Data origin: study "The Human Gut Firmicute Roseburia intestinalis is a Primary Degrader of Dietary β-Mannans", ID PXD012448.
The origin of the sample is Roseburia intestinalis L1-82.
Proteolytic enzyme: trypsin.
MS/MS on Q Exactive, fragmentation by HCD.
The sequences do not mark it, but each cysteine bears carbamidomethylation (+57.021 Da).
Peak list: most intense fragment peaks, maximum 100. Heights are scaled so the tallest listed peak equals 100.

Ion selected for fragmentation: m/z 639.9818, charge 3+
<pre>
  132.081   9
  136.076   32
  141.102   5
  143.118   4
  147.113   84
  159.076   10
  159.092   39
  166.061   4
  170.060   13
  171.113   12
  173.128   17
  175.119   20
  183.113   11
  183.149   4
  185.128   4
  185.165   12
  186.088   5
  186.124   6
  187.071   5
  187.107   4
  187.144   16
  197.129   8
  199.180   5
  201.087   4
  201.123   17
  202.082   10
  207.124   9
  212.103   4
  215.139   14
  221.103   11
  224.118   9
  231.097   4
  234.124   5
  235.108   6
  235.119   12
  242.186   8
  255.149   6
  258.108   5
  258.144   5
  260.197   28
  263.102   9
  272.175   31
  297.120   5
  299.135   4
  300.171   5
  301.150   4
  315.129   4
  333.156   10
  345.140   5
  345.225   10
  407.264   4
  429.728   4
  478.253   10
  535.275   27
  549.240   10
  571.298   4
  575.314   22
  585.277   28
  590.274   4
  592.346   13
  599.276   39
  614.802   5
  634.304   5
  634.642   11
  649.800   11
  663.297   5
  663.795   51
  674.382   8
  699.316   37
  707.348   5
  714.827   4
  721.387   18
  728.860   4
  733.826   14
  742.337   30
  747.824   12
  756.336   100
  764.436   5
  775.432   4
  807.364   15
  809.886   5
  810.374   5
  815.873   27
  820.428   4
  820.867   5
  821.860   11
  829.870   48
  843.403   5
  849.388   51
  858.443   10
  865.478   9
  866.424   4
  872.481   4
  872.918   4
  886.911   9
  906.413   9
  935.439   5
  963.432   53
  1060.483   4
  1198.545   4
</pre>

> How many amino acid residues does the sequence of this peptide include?
Length: 16 residues.

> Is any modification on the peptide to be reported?
Modifications to report: none.

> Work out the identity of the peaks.
147.11 is y1 +K; 260.20 is y2 +L; 407.26 is y3 +F; 592.35 is y5 +AN; 721.39 is y6 +E; 858.44 is y7 +H; 429.73 is y7^2; 478.25 is y8^2 +P; 535.28 is y10^2 +GG; 809.89 is y14^2; 866.42 is y15^2 +I; 300.17 is b2 +WI; 571.30 is b4 +DR; 849.39 is b6 +YD; 906.41 is b7 +G; 963.43 is b8 +G; 1060.48 is b9 +P; 599.28 is b10^2 +H; 663.80 is b11^2 +E; 699.32 is b12^2 +A; 756.34 is b13^2 +N; 829.87 is b14^2 +F; 242.19 is y2-H2O; 575.31 is y5-NH3; 590.27 is b10-H2O^2; 747.82 is b13-NH3^2; 820.87 is b14-H2O^2; 272.18 is a2; 935.44 is a8; 634.30 is precursor-NH3^3; 186.09 is int. AN; 201.09 is int. EA; 207.12 is int. PH-CO; 212.10 is int. GGP; 235.12 is int. PH; 297.12 is int. EAN-H2O; 315.13 is int. EAN; 333.16 is int. ANF; 549.24 is int. PHEAN; 136.08 is Imm-Y; 159.09 is Imm-W; 634.64 is precursor-NH3^3 iso1

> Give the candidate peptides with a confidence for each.
WIDRYDGGPHEANFLK
Probability: 99%

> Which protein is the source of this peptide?
CDP-glucose 4,6-dehydratase (rfbG, C7G9D2), residues 287 to 302.

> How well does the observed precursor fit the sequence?
That is an error of +3.5 ppm, since the calculated m/z is 639.9796.

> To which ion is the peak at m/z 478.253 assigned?
m/z 478.253 is labelled y8^2, which refers to the last 8 residues (PHEANFLK), charge 2+.

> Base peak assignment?
The m/z 756.336 peak is b13^2, meaning the first 13 residues (WIDRYDGGPHEAN), charge 2+.